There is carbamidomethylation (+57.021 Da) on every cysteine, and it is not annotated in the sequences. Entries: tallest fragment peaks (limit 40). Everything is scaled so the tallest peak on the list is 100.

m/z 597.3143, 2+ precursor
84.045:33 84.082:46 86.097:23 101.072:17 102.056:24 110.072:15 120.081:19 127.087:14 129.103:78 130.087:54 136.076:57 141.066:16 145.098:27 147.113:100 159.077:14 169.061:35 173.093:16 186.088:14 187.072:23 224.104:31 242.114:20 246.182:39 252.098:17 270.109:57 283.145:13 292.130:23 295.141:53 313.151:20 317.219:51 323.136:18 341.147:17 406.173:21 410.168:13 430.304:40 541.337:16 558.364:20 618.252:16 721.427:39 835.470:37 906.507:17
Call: EGTANYQLAVK [very high]
Modifications: none | Theoretical neutral mass: 1192.6088 Da | Cleavages seen: 9 of 10 | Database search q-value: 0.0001 | Protein match: Ketol-acid reductoisomerase (NADP(+)) (ilvC, Q1PW68)
Interpreted peaks: y1 (147.11); y2 (246.18); y3 (317.22); y4 (430.30); y5 (558.36); y6 (721.43); y7 (835.47); y8 (906.51); b2 (187.07); y1-18 (129.10); y1-17 (130.09); y5-17 (541.34); b2-18 (169.06); b3-18 (270.11); b4-18 (341.15); b6-18 (618.25); a1 (102.06); a2 (159.08); internal-TA-28 (145.10); internal-TA (173.09); internal-AN (186.09); internal-YQ (292.13); internal-NYQ (406.17); imm. E-18 (84.05); imm. K-17 (84.08); imm. L/I (86.10); imm. Q (101.07); imm. Y (136.08)

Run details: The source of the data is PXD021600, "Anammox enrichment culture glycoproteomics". Organisms in this study: Candidatus Kuenenia stuttgartensis and Candidatus Brocadia sapporoensis. Sample details: material: enrichment culture biomass. Proteins were proteolysed with trypsin. The mass spectrometer used was Q Exactive, with HCD as the fragmentation method.